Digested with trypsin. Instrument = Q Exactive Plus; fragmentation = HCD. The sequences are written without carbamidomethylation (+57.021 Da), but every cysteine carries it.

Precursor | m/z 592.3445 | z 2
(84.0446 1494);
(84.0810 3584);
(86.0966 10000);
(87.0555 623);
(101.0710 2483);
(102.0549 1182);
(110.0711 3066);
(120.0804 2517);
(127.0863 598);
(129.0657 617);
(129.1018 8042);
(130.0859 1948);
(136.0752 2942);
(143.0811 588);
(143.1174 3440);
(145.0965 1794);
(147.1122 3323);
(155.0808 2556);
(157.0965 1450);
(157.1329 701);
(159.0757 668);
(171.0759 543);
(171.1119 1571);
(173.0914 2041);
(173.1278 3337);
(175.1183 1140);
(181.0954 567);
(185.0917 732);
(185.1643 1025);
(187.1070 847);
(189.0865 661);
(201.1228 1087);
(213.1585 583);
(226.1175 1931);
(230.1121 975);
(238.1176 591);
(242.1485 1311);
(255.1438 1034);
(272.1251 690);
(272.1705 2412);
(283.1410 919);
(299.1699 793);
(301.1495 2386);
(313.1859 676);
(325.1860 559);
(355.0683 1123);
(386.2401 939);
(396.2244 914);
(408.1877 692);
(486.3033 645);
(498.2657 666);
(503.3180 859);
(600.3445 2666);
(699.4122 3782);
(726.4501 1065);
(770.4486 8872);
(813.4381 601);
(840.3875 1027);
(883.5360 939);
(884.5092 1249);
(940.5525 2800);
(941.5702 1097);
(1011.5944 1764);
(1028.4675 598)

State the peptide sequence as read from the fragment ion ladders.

Precursor: m/z 592.3445; charge: 2+; neutral mass: 1182.674 Da.

y series, C-terminal residue first, counted from water plus a proton (19.018):
y1 175.1183: +156.1005 = R
y2 272.1705: +97.0522 = P
y4 486.3033: +214.1328 = a gap consistent with L/I + T
y5 600.3445: +114.0412 = N
y6 699.4122: +99.0677 = V
y7 770.4486: +71.0364 = A
y8 883.5360: +113.0874 = L/I
y9 940.5525: +57.0165 = G
y10 1011.5944: +71.0419 = A
From the final y ion to the full peptide (MH+): 172.09 = a gap consistent with A + T

The b series is read from the N-terminus and starts from a proton (1.007):
b2 173.0914: +172.0841 = a gap consistent with A + T
b ion 301.1495: +128.0581 = a gap consistent with Q, or A + G

That gives [gap 172.0841]AGLAVN[gap 214.1328]PR; these steps do not settle the rest. Mass does not tell L from I, so L stands for either.

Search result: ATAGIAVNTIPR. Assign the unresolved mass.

172.0841: AT, 172.085 by calculation
214.1328: TI, 214.132 by calculation
The whole peptide comes to 1182.672 Da, against 1182.674 measured.

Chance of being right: 99%
Fragment annotation: 86.0966 is Imm-L/I; 87.0555 is Imm-N; 101.0710 is int(AG-CO); 129.0657 is int(AG); 143.1174 is int(GI-CO); 145.0965 is a2; 155.0808 is b2-H2O; 171.1119 is int(GI); 173.0914 is b2; 175.1183 is y1; 226.1175 is b3-H2O; 230.1121 is int(TAG); 242.1485 is int(AGI); 255.1438 is y2-NH3; 272.1705 is y2; 283.1410 is b4-H2O; 301.1495 is b4; 313.1859 is int(AGIA); 396.2244 is b5-H2O; 486.3033 is y4; 600.3445 is y5; 699.4122 is y6; 770.4486 is y7; 883.5360 is y8; 940.5525 is y9; 1011.5944 is y10